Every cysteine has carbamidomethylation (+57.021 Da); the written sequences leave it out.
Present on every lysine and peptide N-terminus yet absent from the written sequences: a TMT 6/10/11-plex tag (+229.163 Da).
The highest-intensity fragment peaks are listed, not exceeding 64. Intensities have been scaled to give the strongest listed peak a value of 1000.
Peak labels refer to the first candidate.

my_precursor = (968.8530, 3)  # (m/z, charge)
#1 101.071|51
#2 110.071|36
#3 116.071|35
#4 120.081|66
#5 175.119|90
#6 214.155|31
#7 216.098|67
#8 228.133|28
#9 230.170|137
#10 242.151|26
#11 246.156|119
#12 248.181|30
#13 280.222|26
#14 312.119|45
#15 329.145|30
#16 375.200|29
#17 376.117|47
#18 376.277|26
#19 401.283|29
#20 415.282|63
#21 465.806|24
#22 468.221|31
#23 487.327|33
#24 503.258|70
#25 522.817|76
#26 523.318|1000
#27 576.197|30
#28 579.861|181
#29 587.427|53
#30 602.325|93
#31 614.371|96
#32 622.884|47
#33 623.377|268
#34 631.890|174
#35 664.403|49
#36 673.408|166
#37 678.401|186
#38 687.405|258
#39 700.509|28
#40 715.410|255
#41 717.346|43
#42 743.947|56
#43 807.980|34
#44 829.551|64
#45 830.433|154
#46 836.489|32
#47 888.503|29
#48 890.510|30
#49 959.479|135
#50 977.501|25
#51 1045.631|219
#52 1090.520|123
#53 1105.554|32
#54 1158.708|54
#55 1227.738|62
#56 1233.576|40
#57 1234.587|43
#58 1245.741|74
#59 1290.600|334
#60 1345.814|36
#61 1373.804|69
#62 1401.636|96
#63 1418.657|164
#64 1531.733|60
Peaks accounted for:
101.071 → imm. Q
175.119 → y1
214.155 → int(QI-CO)
216.098 → int(SQ)
228.133 → int(VQ)
230.170 → tag ion
242.151 → int(QI)
246.156 → y2
329.145 → int(QGE[Methyl])
375.200 → y3
376.117 → int(MED)
415.282 → b3²⁺
465.806 → b4²⁺
503.258 → y4
523.318 → b5²⁺
579.861 → b6²⁺
587.427 → b1
602.325 → y5
614.371 → b7-H2O²⁺
623.377 → b7²⁺
678.401 → b8-H2O²⁺
687.405 → b8²⁺
700.509 → b2
715.410 → y6
743.947 → b9²⁺
807.980 → b10²⁺
829.551 → b3
830.433 → y7
836.489 → b11²⁺
959.479 → y8
1045.631 → b5
1090.520 → y9
1158.708 → b6
1227.738 → b7-H2O
1233.576 → y10
1234.587 → y10 13C
1245.741 → b7
1290.600 → y11
1345.814 → a8
1373.804 → b8
1401.636 → y12-NH3
1418.657 → y12
1531.733 → y13
Top candidate: KLETDISQIQGE[Methyl]MEDIVQEAR
Estimated confidence: fairly high
Close rivals: none in contention
Modified residues: methylation on E12; Error: +1.9 ppm; Matched intensity: 83%; Cleavages seen: 20 of 20; Residues the ladder does not order: none

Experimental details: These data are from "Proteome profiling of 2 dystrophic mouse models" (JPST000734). The sample under study is from Mus musculus. Sample details: strain: C57BL/6 background; material: tibialis anterior muscle; health: mixed: healthy and Duchenne muscular dystrophy models; time: 16 weeks of age; multiplexed genotypes: wild type, mdx, mdx52 (3 mice each). Proteins were cut into peptides with trypsin. Fragmentation by HCD; spectra measured on Q Exactive.